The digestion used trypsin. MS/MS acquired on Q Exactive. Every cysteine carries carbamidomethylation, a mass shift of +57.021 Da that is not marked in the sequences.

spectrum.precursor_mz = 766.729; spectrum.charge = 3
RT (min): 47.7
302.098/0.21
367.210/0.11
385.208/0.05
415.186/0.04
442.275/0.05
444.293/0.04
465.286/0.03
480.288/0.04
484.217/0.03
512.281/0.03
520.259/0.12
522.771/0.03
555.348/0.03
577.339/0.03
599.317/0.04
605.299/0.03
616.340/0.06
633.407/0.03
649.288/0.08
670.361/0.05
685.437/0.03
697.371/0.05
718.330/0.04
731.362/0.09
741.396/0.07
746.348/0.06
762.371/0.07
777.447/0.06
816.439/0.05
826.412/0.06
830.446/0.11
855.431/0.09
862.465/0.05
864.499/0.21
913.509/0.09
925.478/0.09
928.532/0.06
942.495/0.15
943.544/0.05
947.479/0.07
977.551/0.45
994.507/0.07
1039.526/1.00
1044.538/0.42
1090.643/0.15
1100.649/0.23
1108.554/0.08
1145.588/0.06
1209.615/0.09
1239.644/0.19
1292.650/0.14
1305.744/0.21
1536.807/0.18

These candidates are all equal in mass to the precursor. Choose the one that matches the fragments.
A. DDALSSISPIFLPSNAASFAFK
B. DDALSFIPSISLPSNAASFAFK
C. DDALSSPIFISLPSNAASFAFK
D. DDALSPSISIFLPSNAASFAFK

DDALSFIPSISLPSNAASFAFK, labeled B. Matched fragment ions of the b and y series: 10 for A, 14 for B, 11 for C and 10 for D.

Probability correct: 99%
Identified fragments:
302.098 → b3
385.208 → internal-PSIS
415.186 → b4
512.281 → y4
520.259 → y10^2
599.317 → y5
649.288 → b6
670.361 → y6
741.396 → y7
762.371 → b7
816.439 → y16-18^2
855.431 → y8
942.495 → y18^2
1039.526 → y10
1239.644 → y12
1536.807 → y15